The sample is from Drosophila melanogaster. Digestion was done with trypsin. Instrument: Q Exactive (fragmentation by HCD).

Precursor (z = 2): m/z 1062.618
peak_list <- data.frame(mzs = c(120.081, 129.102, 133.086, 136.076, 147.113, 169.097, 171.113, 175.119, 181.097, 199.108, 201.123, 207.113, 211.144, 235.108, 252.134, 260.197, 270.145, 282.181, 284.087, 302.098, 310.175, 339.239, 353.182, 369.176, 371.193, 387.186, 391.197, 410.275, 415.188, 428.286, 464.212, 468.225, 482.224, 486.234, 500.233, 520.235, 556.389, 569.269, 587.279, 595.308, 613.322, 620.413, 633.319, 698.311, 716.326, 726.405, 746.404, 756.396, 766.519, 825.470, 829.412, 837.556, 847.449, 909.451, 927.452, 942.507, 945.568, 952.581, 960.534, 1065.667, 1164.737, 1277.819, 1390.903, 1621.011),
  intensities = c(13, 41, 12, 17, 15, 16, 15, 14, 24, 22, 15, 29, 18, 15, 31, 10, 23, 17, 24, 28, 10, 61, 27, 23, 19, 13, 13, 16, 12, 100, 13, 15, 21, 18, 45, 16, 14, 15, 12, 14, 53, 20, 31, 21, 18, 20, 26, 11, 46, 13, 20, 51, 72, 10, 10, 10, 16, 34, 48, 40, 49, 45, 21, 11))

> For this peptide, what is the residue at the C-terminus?
Lysine [K].

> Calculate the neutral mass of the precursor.
Take the m/z, subtract 1.00728, multiply what remains by 2, and you get 2123.221 Da.

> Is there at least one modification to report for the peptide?
No.

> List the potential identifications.
SFPTATEIIVLDAPLKPAIK
Est. probability: 0.99
Runners-up: none found

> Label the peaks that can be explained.
120.08 is F immonium | 129.10 is y1-H2O | 147.11 is y1 | 207.11 is a2 | 235.11 is b2 | 252.13 is internal PTA-H2O | 260.20 is y2 | 270.15 is internal PTA | 282.18 is internal APL | 339.24 is internal PLK | 371.19 is internal PTAT | 410.28 is y4-H2O | 428.29 is y4 | 486.23 is b5-H2O | 500.23 is internal PTATE | 587.28 is b6-H2O | 613.32 is internal PTATEI | 620.41 is internal PLKPAI | 716.33 is b7-H2O | 766.52 is y7 | 829.41 is b8-H2O | 837.56 is y8 | 945.57 is y18^2 | 952.58 is y9 | 1065.67 is y10 | 1164.74 is y11 | 1277.82 is y12 | 1390.90 is y13

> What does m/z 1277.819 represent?
At m/z 1277.819: y12, corresponding to the last 12 residues (IVLDAPLKPAIK), charge 1+.

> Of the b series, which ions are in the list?
b2.

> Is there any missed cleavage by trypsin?
No missed cleavages.

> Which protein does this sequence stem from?
IP13307p (CG15415, Q4V527), residues 470 to 489 (shared; other genes: 1).